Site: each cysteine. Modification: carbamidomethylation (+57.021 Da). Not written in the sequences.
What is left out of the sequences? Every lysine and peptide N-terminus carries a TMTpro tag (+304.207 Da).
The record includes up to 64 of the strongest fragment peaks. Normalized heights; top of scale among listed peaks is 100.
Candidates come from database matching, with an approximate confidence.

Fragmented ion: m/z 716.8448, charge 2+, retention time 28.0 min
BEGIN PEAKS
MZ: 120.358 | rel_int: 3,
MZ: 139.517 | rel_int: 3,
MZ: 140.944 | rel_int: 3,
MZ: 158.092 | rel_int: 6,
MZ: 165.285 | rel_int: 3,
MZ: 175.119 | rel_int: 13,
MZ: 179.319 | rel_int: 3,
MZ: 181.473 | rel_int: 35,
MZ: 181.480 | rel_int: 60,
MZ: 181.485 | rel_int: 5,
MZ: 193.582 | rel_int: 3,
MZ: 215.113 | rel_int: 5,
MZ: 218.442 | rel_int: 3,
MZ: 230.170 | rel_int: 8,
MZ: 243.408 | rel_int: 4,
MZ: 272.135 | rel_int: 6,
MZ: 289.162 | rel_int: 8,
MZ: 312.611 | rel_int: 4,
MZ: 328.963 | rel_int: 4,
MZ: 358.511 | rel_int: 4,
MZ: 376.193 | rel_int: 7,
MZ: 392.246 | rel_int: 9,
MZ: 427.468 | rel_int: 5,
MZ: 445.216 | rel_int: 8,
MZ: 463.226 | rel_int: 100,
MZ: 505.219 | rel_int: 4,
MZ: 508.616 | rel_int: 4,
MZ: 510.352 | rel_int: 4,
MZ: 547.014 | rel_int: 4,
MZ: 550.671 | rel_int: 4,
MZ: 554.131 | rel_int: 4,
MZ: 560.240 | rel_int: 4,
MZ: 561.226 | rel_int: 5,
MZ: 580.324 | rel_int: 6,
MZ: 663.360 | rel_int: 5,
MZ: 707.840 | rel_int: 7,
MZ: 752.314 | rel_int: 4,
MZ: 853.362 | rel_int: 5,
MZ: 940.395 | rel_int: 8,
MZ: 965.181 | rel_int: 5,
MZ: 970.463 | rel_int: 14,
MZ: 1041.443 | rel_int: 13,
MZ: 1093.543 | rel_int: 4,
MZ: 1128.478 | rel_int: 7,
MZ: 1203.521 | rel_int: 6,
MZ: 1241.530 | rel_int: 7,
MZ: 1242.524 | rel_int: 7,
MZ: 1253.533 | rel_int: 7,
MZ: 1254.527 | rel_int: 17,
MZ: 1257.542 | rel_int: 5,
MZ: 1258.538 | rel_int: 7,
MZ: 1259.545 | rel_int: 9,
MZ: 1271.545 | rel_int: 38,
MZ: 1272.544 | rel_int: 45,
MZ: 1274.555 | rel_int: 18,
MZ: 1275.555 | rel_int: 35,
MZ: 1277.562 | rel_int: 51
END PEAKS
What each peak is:
ion	m/z
y1	175.12
y3	289.16
y4	376.19
y5	463.23
y8	752.31
y9	853.36
y10	940.40
y11	1041.44
b1	392.25
b3	580.32
b7	970.46
y1-NH3	158.09
y2-NH3	215.11
y3-NH3	272.14
y5-H2O	445.22
y6-H2O	560.24
y6-NH3	561.23
b4-H2O	663.36
precursor-H2O++	707.84
Candidate sequences:
1. STSTSSDSSGGR | confident, 99%
Modified residues: only the fixed ones
Monoisotopic mass: 1431.6762 Da
Error: -0.8 ppm
Share of listed intensity explained: 35%
Bonds covered: 8 of 11
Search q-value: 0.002
Protein: Protein bassoon (Bsn, O88737)
Neutral mass: 1431.675 Da

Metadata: Organisms in this study: Homo sapiens and Mus musculus. The sample: run type: fraction series; material: hippocampus; tmt channels: wild type and Crbn knockout mice (4 each); fraction: 4. Protease: trypsin. Instrument: Orbitrap Eclipse; fragmentation: HCD.